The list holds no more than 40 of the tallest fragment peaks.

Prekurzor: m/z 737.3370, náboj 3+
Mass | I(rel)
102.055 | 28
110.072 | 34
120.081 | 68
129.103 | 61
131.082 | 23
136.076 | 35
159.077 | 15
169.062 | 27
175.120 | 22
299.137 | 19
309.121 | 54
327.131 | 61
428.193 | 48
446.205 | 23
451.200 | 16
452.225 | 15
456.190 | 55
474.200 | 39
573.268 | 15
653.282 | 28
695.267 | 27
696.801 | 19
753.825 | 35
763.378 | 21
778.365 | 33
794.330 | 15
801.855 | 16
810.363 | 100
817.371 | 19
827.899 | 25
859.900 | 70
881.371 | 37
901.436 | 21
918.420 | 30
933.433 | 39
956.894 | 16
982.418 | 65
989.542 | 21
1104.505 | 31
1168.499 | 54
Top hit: EGGTFVLNSHWTSVEDM(+15.99)ER (99%)
Modifications: oxidation on M17; Theoretical neutral mass: 2208.9746 Da; Precursor mass error: +6.6 ppm; Backbone bonds with an ion: 12 of 18; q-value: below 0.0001; Species: Nitratidesulfovibrio vulgaris; Measured neutral mass: 2208.989 Da; Stretches of unproven order: E1-T4, S13-V14, E15-D16, M17-E18
Fragment assignments: 102.055 is a1+, 110.072 is imm(H), 120.081 is imm(F), 159.077 is a2+, 169.062 is b2-H2O+, 175.120 is y1+, 327.131 is b4-H2O+, 451.200 is y3+, 452.225 is int LNSH, 474.200 is b5-H2O+, 573.268 is b6-H2O+, 653.282 is y10++, 695.267 is y5+, 696.801 is y11++, 753.825 is y12++, 778.365 is y13-CH4SO++, 801.855 is y13-NH3++, 810.363 is y13++, 817.371 is y7-CH4SO+, 827.899 is y14-CH4SO++, 859.900 is y14++, 881.371 is y7+, 901.436 is y15-CH4SO++, 918.420 is y8-CH4SO+, 933.433 is y15++, 982.418 is y8+, 1104.505 is y9-CH4SO+, 1168.499 is y9+

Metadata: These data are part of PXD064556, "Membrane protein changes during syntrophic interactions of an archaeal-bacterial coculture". The study covers Nitratidesulfovibrio vulgaris str. Hildenborough and Methanococcus maripaludis S2. Conditions of this sample: material: whole cells; medium: CCMA medium, anaerobic, 37 °C; time: stationary phase. Proteolytic enzyme: trypsin. Instrument = Orbitrap Exploris 480; fragmentation = HCD.